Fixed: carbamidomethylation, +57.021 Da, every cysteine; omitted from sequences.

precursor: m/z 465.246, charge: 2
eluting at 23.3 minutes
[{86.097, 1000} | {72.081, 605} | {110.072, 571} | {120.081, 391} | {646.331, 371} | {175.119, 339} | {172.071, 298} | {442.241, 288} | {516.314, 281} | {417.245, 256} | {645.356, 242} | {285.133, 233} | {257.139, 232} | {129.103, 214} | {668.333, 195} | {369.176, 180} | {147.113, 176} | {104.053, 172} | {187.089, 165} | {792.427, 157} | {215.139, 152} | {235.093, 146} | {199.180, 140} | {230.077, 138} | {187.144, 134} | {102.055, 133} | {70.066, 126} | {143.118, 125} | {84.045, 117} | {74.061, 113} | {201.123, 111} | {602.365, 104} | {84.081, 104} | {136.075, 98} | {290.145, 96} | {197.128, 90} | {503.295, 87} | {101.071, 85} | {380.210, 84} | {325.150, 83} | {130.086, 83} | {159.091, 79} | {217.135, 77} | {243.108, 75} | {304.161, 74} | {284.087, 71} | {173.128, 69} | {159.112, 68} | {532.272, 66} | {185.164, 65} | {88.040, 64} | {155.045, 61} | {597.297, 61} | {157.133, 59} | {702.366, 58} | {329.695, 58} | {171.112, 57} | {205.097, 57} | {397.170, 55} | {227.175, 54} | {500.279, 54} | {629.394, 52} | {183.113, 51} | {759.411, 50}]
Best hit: HFLIEDR
Reliability: 95%
Elemental formula: C42H64N12O12; Intensity explained: 37%; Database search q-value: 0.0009; Organism: Psylliodes chrysocephalus; Precursor neutral mass: 928.477 Da; Residues whose order the peaks leave open: I4-E5
Fragment assignments:
86.10,imm(L/I)
110.07,imm(H)
120.08,imm(F)
175.12,y1
645.36,y5
285.13,b2
257.14,a2
792.43,y6
102.06,imm(E)
84.05,imm(E-H2O)
290.15,y2
380.21,b3-H2O
532.27,y4
88.04,imm(D)

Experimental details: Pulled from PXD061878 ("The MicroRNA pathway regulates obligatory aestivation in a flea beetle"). organism=Psylliodes chrysocephalus. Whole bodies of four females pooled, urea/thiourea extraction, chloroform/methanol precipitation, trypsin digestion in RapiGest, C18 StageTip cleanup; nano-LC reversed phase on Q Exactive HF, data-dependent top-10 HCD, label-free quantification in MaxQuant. The peptides come from proteins digested with trypsin. Fragmentation by HCD.